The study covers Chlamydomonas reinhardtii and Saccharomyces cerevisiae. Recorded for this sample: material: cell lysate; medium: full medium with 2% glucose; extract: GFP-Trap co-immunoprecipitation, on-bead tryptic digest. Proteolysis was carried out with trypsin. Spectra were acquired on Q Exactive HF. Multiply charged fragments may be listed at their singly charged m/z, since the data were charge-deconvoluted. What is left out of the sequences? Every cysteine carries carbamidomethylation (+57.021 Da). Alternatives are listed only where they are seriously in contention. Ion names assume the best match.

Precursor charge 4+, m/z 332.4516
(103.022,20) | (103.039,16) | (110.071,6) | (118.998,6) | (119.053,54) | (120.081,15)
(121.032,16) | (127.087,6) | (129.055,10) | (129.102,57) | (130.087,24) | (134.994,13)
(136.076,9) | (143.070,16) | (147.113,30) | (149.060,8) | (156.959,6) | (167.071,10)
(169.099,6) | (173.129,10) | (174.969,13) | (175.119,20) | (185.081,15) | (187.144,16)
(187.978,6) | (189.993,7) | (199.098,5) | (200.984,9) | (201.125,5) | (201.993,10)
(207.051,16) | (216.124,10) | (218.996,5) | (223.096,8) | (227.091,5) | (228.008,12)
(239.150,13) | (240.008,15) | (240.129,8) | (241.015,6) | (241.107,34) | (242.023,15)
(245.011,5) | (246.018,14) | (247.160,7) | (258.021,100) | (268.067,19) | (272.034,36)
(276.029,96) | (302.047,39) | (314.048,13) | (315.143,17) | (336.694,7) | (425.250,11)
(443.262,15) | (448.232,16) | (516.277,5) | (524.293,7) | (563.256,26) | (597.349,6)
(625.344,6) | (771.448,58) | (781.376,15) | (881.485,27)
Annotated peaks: y1 = 147.113 | y5 = 516.277 | y6^2 = 336.694 | y7 = 771.448 | b4 = 443.262 | y1-H2O = 129.102 | y1-NH3 = 130.087 | b4-H2O = 425.250
Call: KVNTLVRPNGTK
Confidence: 90%
Modifications: none | Molecular formula: C57H103N19O17 | Calculated mass: 1325.7779 Da | Mass error: -0.5 ppm | Explained intensity: 18% | Bond coverage: 5 of 11 | Species: Saccharomyces cerevisiae | Neutral mass: 1325.777 Da